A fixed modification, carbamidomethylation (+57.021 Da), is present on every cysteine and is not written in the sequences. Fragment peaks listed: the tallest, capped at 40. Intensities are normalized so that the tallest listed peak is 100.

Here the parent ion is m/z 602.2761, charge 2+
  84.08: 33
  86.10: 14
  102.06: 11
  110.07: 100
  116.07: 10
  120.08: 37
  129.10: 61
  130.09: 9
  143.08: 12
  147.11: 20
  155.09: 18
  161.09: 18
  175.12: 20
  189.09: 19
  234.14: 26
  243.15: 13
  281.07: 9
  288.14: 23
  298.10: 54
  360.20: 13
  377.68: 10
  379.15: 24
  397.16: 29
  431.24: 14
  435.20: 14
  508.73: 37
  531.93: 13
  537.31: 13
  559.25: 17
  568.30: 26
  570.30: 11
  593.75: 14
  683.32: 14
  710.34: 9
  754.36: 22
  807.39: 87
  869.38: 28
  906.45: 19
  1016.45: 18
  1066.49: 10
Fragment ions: 110.07 = immonium H | 807.39 = y7 | 129.10 = y1-H2O | 298.10 = b2 | 84.08 = immonium K-NH3 | 397.16 = b3 | 234.14 = y2 | 379.15 = b3-H2O | 147.11 = y1 | 906.45 = y8 | 102.06 = immonium E | 1066.49 = y9 | 130.09 = y1-NH3 | 710.34 = y6
Putative peptide: HCVPPYSESK, 99%
Modifications: only the fixed ones; Elemental formula: C52H78N14O17S; Theoretical neutral mass: 1202.5390 Da; Precursor error: -1.1 ppm; Explained intensity: 52%; Cleavages seen: 6 of 9; Taxon: Mus musculus; Neutral mass: 1202.538 Da; Residues whose order the peaks leave open: P5-E8

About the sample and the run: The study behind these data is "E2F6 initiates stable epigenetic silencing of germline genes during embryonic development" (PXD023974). Species: Mus musculus. Sample details: strain: E14TG2a embryonic stem cells; material: nuclear extract; genotype: 3xHA-E2F6 expressing; treatment: anti-HA immunoprecipitation. Tandem mass spectra were obtained on Q Exactive Plus.